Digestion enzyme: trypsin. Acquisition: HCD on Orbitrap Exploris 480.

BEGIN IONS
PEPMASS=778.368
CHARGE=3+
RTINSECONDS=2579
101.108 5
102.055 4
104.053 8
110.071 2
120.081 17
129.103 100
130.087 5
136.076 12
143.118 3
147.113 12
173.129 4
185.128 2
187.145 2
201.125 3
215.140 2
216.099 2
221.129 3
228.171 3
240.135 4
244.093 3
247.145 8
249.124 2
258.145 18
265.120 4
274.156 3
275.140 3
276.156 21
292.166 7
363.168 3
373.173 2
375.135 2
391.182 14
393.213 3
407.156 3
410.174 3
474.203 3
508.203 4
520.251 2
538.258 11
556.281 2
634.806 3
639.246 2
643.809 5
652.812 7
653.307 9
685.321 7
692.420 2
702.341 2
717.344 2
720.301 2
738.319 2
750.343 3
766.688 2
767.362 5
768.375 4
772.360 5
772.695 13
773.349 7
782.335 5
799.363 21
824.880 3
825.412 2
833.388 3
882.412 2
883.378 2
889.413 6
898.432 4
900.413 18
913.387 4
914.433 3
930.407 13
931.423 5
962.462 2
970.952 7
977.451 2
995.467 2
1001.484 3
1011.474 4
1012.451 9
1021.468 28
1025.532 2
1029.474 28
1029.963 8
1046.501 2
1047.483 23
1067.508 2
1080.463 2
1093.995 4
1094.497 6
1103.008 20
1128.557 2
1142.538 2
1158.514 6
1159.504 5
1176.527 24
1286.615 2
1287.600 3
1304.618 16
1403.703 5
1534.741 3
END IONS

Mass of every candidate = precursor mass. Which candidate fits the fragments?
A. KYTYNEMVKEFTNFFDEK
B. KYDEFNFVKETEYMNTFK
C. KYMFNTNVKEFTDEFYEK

A = KYTYNEMVKEFTNFFDEK.

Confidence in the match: 0.99
Peak assignments:
y1-H2O+ 129.103
b8+ 1029.474
y16++ 1021.468
y9+ 1176.527
y8+ 1047.483
y2+ 276.156
b6+ 799.363
y17++ 1103.008
y2-H2O+ 258.145
y7+ 900.413
imm F 120.081
y10+ 1304.618
y3+ 391.182
b7+ 930.407
precursor-NH3+++ 772.695
y1+ 147.113
imm Y 136.076
y4+ 538.258
b8-NH3+ 1012.451
imm M 104.053
y10++ 652.812
y5+ 685.321
b2+ 292.166
y15++ 970.952
y14++ 889.413
y17-NH3++ 1094.497
y9-H2O+ 1158.514
precursor-H2O+++ 772.360
b6-NH3+ 782.335
y9-NH3+ 1159.504
b10++ 643.809
a1+ 101.108
y1-NH3+ 130.087
y11+ 1403.703
imm E 102.055
b8-H2O+ 1011.474
b17++ 1093.995
b7-NH3+ 913.387
internal TYNE 508.203
b14++ 898.432
internal YT 265.120
b2-NH3+ 275.140
internal NE 244.093
b10-H2O++ 634.806
a8+ 1001.484
internal FTN 363.168
b2-H2O+ 274.156
b12+ 1534.741
internal FFD 410.174
internal NEMV 474.203
b3+ 393.213
internal VK 228.171
b13++ 824.880
internal FT-CO 221.129
internal YNE 407.156
y10-NH3+ 1287.600
y7-NH3+ 883.378
internal FT 249.124
b11++ 717.344
internal NEM 375.135
y11++ 702.341
internal TN 216.099
y7-H2O+ 882.412
b4+ 556.281
y3-H2O+ 373.173
b10+ 1286.615